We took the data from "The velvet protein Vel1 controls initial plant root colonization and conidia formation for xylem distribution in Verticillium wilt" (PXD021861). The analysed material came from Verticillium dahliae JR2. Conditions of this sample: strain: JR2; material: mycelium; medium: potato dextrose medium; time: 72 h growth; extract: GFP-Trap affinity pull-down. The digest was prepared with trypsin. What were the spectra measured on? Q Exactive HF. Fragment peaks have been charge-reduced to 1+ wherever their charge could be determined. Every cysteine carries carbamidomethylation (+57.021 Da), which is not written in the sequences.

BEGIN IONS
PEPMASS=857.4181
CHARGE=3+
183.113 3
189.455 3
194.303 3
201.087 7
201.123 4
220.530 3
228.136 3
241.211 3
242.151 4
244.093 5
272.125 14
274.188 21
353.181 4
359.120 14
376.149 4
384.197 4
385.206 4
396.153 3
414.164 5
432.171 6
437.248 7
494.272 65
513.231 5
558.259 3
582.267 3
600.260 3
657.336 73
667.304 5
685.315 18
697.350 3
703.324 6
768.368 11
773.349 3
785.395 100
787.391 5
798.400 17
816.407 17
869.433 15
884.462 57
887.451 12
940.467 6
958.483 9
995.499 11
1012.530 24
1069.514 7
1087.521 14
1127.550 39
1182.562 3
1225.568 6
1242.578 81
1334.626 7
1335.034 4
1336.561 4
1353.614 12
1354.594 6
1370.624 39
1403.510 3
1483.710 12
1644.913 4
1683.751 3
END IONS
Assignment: TGTGDVTALAAELQDDQVQYGYVR
How sure: confident, 99%
Other possibilities: none close
Mods: none
Molecular formula: C110H172N30O41
Matched intensity: 89%
Cleavages seen: 16 of 23
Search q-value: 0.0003
From protein: ADF-H domain-containing protein (BJF96_g522, A0A2J8E0R0)
Protein positions: 43-66
Residues the ladder does not order: T1-D5, V6-A8, V23-R24
Ions assigned:
internal VT-H2O 183.113
internal AE 201.087
internal VT 201.123
internal QV 228.136
internal LQ 242.151
internal QD 244.093
internal GDV 272.125
y2 274.188
internal QDD 359.120
internal LAAE 385.206
b5-H2O 414.164
b5 432.171
y3 437.248
y4 494.272
b6-H2O 513.231
y5 657.336
b8-H2O 685.315
b8 703.324
y6-NH3 768.368
y6 785.395
b9-H2O 798.400
b9 816.407
b10-H2O 869.433
y7 884.462
b10 887.451
b11-H2O 940.467
b11 958.483
y8-NH3 995.499
y8 1012.530
b12-H2O 1069.514
b12 1087.521
y9 1127.550
y10 1242.578
y11-NH3 1353.614
y11 1370.624
y12 1483.710